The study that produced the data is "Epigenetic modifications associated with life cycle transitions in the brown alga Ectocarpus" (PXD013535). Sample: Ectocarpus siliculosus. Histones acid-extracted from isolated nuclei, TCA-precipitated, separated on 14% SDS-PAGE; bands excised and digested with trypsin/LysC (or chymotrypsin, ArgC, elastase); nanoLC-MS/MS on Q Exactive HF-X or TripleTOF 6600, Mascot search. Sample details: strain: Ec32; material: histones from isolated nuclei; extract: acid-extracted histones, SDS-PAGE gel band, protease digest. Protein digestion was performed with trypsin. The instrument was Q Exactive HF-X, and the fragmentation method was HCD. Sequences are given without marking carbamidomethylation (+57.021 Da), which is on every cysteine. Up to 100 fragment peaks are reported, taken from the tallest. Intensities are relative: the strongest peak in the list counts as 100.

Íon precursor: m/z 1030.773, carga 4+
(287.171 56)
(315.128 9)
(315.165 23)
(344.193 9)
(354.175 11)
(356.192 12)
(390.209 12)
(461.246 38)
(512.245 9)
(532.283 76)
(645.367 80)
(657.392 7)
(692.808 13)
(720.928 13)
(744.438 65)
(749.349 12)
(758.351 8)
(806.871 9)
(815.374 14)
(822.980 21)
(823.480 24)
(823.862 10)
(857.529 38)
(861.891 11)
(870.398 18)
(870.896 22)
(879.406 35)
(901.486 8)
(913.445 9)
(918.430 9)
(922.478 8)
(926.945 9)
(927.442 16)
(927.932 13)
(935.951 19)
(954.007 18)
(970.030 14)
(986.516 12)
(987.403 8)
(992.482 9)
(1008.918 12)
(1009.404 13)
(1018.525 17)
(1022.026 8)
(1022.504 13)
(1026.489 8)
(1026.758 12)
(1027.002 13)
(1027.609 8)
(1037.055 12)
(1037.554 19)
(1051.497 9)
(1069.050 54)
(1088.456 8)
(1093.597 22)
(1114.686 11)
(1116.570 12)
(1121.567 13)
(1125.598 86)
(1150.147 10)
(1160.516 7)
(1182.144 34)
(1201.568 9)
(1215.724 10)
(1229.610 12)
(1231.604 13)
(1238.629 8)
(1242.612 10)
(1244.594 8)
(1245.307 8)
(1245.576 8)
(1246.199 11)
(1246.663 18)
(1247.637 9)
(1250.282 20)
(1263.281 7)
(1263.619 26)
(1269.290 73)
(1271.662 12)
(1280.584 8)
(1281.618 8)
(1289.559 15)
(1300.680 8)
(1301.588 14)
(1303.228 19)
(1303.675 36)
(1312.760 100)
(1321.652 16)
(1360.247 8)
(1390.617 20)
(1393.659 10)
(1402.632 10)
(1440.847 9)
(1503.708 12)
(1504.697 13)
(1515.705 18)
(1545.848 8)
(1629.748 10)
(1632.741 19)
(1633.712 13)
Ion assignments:
y3 +TNR	390.209
y4 +A	461.246
y5 +A	532.283
y6 +I	645.367
y7 +V	744.438
y8 +I	857.529
y10 +GI	1027.609
y12 +TS	1215.724
y13 +P	1312.760
y14 +K	1440.847
y14²⁺	720.928
y16²⁺ +GF	822.980
y18²⁺ +M[Oxidation]D	954.007
y19²⁺ +E	1018.525
y20²⁺ +T	1069.050
y21²⁺ +L	1125.598
y22²⁺ +I	1182.144
y34³⁺	1250.282
y35³⁺ +G	1269.290
b4	315.165
b13	1301.588
b14 +T	1402.632
b15 +L	1515.705
b15²⁺	758.351
b16 +N	1629.748
b16²⁺	815.374
b17²⁺ +Q	879.406
b18²⁺ +I	935.951
b19²⁺ +L	992.482
b28²⁺	1503.708
y20-CH4SO²⁺	1037.055
y21-CH4SO²⁺	1093.597
y21-H2O²⁺	1116.570
b5-H2O	354.175
b7-H2O	512.245
b14-H2O²⁺	692.808
b15-H2O²⁺	749.349
b16-NH3²⁺	806.871
b17-H2O²⁺	870.398
b17-NH3²⁺	870.896
b18-H2O²⁺	926.945
b18-NH3²⁺	927.442
a4	287.171
LNQ internal	356.192
y16²⁺ 13C	823.480
y20-CH4SO²⁺ 13C	1037.554
Leading candidate: GTGVGGTNDEREQTLNQILTEM[Oxidation]DGFKPTSGIIVIAATNR
Posterior probability: 99%
Molecular formula: C173H287N51O63S; Monoisotopic mass: 4119.0543 Da; Matched intensity: 66%; Bonds covered: 23 of 38; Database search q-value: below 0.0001; Protein match: ATP-dependent zinc metalloprotease FtsH (ftsH, D1J722); Neutral mass: 4119.063 Da